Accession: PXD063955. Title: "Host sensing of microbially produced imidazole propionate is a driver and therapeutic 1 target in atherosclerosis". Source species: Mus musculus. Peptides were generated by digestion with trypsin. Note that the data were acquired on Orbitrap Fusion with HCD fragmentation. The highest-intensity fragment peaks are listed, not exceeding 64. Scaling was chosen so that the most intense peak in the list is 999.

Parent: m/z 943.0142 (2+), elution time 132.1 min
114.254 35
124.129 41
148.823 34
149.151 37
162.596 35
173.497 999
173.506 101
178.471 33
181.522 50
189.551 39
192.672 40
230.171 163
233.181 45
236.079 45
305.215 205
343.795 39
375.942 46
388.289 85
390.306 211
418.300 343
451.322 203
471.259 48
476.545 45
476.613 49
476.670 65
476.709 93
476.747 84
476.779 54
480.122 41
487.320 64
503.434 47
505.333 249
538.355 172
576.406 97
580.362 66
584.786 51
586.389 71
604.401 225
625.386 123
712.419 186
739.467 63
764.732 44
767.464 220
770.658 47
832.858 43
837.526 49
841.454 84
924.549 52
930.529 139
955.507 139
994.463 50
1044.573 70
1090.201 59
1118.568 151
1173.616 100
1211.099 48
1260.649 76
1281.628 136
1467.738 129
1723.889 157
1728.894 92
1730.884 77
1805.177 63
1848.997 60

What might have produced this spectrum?
(+304.21)-ISVYYNESSSK(+304.21) (confident, 99%)

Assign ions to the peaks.
y1 451.322, y2 538.355, y3 625.386, y4 712.419, y6 955.507, y7 1118.568, y8 1281.628, y10 1467.738, b1 418.300, b2 505.333, b3 604.401, b4 767.464, b5 930.529, b6 1044.573, b7 1173.616, b8 1260.649, b2-H2O 487.320, b3-H2O 586.389, a1 390.306, a3 576.406, a4 739.467, intact tag 305.215

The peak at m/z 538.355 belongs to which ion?
You are looking at y2 at m/z 538.355, which corresponds to the last 2 residues (SK), charge 1+.